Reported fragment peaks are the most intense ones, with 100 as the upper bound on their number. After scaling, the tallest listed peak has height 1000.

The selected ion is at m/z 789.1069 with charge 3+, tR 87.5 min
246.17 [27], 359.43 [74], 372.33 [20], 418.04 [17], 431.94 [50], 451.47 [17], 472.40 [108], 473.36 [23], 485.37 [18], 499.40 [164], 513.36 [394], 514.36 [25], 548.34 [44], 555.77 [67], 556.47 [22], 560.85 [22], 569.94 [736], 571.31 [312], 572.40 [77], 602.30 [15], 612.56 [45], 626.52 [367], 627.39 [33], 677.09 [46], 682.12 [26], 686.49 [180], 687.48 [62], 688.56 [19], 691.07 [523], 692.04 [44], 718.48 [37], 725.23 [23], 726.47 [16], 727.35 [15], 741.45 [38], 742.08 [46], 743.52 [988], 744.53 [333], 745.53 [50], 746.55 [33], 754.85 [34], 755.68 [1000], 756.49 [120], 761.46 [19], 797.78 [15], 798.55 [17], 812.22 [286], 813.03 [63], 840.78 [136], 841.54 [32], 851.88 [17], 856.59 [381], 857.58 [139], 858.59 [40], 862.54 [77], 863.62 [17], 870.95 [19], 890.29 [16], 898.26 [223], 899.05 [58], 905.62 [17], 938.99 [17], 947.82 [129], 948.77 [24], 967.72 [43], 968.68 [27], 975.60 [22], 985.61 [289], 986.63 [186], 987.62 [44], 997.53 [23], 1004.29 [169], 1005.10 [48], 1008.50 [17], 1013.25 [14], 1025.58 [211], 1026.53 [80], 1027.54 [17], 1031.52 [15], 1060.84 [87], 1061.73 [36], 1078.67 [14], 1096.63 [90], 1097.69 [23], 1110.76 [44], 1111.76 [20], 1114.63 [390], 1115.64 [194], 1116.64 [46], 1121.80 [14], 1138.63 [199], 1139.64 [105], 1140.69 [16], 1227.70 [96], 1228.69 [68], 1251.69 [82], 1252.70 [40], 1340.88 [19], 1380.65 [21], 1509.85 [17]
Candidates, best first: {"[iTRAQ8plex]-RQESGYLIEEIGDVLLAR": 0.99}
PTMs: an iTRAQ 8-plex tag on the N-terminus | Calculated mass: 2364.2956 Da | Precursor error: +1.4 ppm | Backbone bonds with an ion: 13 of 17 | From protein: Rho guanine nucleotide exchange factor 1 (Arhgef1, Q9Z1I6) | Location: 480-497 | Precursor neutral mass: 2364.299 Da
Ion assignments: 246.17 -> y2; 359.43 -> y3; 372.33 -> y7^2+; 431.94 -> b5^2+; 472.40 -> y4; 473.36 -> y4 13C; 513.36 -> b6^2+; 569.94 -> b7^2+; 571.31 -> y5; 626.52 -> b8^2+; 686.49 -> y6; 687.48 -> y6 13C; 691.07 -> b9^2+; 718.48 -> b3; 743.52 -> y7; 744.53 -> y7 13C; 755.68 -> b10^2+; 812.22 -> b11^2+; 840.78 -> b12^2+; 856.59 -> y8; 857.58 -> y8 13C; 862.54 -> b5; 863.62 -> b5 13C; 898.26 -> b13^2+; 947.82 -> b14^2+; 985.61 -> y9; 986.63 -> y9 13C; 1004.29 -> b15^2+; 1025.58 -> b6; 1026.53 -> b6 13C; 1060.84 -> b16^2+; 1114.63 -> y10; 1115.64 -> y10 13C; 1138.63 -> b7; 1139.64 -> b7 13C; 1227.70 -> y11; 1228.69 -> y11 13C; 1251.69 -> b8; 1252.70 -> b8 13C; 1380.65 -> b9; 1509.85 -> b10

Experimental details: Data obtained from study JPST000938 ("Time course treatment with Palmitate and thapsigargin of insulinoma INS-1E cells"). Organism: Rattus rattus. Conditions of this sample: material: INS-1E insulinoma cells; strain: INS-1E. The peptides result from digestion with trypsin. For these measurements the instrument was LTQ Orbitrap Velos and fragmentation was done by CID. Fragment masses are of low resolution, good to about 0.5 m/z.